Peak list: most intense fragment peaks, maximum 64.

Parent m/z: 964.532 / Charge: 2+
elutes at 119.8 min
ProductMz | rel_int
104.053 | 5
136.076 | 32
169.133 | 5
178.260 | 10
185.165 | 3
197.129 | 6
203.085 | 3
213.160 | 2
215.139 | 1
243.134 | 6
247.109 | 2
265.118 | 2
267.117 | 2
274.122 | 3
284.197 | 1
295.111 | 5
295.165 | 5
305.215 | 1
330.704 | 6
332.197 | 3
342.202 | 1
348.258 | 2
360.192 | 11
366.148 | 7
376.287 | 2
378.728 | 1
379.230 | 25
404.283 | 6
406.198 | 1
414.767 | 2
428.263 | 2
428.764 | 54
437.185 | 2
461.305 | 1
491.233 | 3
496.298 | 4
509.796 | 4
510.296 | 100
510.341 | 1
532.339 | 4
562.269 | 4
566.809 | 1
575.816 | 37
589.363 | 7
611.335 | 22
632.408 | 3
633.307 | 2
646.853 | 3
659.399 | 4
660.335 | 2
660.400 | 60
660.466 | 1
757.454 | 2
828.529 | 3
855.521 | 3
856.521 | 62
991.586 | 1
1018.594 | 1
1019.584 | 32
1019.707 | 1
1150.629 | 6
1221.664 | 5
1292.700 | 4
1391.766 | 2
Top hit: [+304.2071]-VGAGAPVYMAAVLEYL
Certainty: 99%
Modified residues: a TMTpro tag on the N-terminus | Calculated mass: 1927.0450 Da | Matched intensity: 46% | Backbone bonds with an ion: 13 of 15 | Precursor neutral mass: 1927.049 Da | Termini: one end was not made by the enzyme
Labelled peaks:
856.521	b7
660.400	b5
1019.584	b8
136.076	imm. Y
360.192	PVY internal
366.148	YMA internal
589.363	b4
404.283	b1
1150.629	b9
295.165	y2
1221.664	b10
104.053	imm. M
532.339	b3
1292.700	b11
562.269	PVYMA internal
274.122	MAA internal
491.233	PVYM internal
828.529	a7
632.408	a5
633.307	PVYMAA internal
1391.766	b12
376.287	a1
437.185	YMAA internal
757.454	b6
461.305	b2
342.202	VLE internal
406.198	y3-H2O
305.215	tag ion
284.197	AVL internal
991.586	a8

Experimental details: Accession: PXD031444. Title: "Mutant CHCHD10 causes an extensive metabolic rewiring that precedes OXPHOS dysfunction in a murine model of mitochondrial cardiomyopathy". Derived from Mus musculus. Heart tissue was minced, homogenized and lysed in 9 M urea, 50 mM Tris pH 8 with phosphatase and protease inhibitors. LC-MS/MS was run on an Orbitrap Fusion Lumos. Recorded for this sample: material: heart. Cleaved with trypsin. Instrument = Orbitrap Fusion Lumos; fragmentation = HCD.